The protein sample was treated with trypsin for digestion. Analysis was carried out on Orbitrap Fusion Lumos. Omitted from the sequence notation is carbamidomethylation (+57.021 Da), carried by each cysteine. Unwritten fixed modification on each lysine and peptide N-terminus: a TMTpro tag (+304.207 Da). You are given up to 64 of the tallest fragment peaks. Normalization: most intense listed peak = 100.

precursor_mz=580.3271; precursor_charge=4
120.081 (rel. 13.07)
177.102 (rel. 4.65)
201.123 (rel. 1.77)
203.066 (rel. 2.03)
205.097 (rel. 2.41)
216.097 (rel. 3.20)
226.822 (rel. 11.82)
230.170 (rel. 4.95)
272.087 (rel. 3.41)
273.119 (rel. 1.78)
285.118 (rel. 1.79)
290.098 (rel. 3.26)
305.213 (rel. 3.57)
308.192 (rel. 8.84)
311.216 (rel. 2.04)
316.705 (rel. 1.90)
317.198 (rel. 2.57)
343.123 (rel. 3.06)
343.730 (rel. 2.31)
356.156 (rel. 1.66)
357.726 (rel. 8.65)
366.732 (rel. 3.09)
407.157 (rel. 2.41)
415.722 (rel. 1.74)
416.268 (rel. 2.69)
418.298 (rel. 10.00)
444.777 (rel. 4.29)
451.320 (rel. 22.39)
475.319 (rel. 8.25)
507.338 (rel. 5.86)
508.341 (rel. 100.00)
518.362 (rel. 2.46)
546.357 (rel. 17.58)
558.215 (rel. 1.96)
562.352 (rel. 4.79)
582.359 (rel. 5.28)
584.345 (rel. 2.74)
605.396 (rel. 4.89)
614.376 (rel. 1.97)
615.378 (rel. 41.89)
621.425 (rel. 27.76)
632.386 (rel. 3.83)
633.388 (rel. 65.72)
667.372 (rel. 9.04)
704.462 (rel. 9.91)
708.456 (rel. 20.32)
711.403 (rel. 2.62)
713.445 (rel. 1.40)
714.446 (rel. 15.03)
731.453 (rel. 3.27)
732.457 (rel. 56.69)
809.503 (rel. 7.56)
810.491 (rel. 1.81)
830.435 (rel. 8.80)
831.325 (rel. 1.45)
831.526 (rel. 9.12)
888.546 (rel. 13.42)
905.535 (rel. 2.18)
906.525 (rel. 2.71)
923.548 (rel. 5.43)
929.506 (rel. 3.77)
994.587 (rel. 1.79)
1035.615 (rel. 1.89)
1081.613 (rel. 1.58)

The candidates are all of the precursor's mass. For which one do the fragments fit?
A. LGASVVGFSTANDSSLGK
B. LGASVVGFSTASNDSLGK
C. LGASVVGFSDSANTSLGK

C, namely LGASVVGFSDSANTSLGK. A count of matched b and y ions gives 13 for A, 13 for B and 17 for C.

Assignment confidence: 99%
Fragment matches:
120.081: Imm-F
177.102: int GF-CO
201.123: int SL
203.066: int SD
205.097: int GF
216.097: int NT
272.087: int SDS-H2O
273.119: int SAN
290.098: int SDS
305.213: whole tag
311.216: y3(2+)
407.157: int GFSD
418.298: b1
451.320: y1
475.319: b2
508.341: y2
518.362: a3
546.357: b3
605.396: a4
615.378: b4-H2O
621.425: y3
633.388: b4
704.462: a5
708.456: y4
714.446: b5-H2O
732.457: b5
809.503: y5
831.526: b6
888.546: b7
905.535: y6-H2O
906.525: y6-NH3
923.548: y6
994.587: y7
1035.615: b8
1081.613: y8